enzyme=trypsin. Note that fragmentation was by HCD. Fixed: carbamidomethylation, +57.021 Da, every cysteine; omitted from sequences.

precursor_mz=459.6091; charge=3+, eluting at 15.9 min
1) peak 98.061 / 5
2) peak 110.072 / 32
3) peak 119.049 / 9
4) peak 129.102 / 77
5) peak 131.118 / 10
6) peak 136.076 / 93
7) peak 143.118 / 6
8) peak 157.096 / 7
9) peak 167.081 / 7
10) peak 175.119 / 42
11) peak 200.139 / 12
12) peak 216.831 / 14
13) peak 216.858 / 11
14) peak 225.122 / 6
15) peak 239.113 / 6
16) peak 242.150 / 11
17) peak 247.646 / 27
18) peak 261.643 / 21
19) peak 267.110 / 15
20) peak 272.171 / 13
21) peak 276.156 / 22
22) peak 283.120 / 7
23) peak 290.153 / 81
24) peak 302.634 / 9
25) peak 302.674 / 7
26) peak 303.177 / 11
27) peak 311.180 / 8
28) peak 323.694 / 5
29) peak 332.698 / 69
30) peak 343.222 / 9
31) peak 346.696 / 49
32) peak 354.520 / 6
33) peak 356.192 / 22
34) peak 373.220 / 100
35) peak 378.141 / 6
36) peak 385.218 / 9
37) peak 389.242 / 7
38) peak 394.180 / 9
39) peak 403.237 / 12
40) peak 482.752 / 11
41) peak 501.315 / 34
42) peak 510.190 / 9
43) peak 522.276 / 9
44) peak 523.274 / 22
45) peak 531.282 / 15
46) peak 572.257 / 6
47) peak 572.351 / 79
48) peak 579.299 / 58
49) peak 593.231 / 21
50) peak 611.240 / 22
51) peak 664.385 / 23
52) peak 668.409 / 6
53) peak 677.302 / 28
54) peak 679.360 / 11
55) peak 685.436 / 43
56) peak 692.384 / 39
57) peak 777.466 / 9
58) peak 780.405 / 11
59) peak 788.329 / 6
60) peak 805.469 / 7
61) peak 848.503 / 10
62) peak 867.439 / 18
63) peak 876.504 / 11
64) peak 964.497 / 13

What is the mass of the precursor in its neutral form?
Taking the proton mass 1.00728 off the m/z and then multiplying by 3 gives 1375.805 Da.

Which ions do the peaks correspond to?
y1 +R (175.12) | y3 +PT (373.22) | y4 +K (501.32) | y5 +A (572.35) | y6 +L (685.44) | y6 2+ (343.22) | b3 +LRD (385.22) | b4 +H (522.28) | b4 2+ (261.64) | b5 +G (579.30) | b5 2+ (290.15) | b6 +L (692.38) | b6 2+ (346.70) | b7 +L (805.47) | b7 2+ (403.24) | b8 +A (876.50) | y3-NH3 (356.19) | y6-NH3 (668.41) | a6 (664.39) | internal AK (200.14) | imm(H) (110.07)

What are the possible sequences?
  LRDHGLLAKPTR: 0.99
Another precursor seems to contribute: HEENTYPPSTGVGGHPR, 4+, precursor 459.47. Ions: b2 (267.11) | y2 (272.17) | b4 (510.19) | y5 (523.27) | b5 (611.24) | y7 (679.36) | y9 (867.44) | y10 (964.50)